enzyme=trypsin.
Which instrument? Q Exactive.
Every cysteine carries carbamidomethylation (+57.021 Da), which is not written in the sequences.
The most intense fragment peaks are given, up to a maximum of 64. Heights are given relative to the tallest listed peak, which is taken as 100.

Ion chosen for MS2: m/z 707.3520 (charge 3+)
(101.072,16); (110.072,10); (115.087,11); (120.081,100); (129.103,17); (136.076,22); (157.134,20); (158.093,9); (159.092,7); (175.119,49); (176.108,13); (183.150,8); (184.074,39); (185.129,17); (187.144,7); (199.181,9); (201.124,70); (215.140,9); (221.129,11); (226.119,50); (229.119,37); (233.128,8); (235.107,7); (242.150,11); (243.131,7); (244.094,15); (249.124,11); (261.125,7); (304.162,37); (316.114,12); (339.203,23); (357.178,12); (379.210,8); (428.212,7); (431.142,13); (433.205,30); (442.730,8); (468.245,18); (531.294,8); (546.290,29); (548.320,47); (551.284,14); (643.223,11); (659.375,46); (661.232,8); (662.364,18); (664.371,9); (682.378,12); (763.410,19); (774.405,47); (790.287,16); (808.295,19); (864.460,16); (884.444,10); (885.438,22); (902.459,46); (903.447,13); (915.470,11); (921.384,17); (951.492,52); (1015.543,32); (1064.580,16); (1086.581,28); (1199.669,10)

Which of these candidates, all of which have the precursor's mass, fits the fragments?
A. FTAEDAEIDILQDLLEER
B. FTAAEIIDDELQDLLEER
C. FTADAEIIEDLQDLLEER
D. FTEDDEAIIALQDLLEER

FTEDDEAIIALQDLLEER, listed as D. b and y ions with a match: 9 for A, 9 for B, 9 for C and 13 for D.

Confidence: secure, 99%
Peaks accounted for: 101.072 (imm. Q); 120.081 (imm. F); 157.134 (int. AI-28); 158.093 (y1-17); 175.119 (y1); 185.129 (int. AI); 201.124 (int. DL-28); 221.129 (a2); 229.119 (int. DL); 242.150 (int. LQ); 244.094 (int. QD); 249.124 (b2); 304.162 (y2); 316.114 (int. DEA); 357.178 (int. LQD); 428.212 (int. ALQD); 431.142 (int. DDEA); 433.205 (y3); 442.730 (y7-18^2); 546.290 (y4); 659.375 (y5); 774.405 (y6); 790.287 (b7-18); 808.295 (b7); 884.444 (y7-18); 885.438 (y7-17); 902.459 (y7); 921.384 (b8); 1015.543 (y8); 1086.581 (y9); 1199.669 (y10)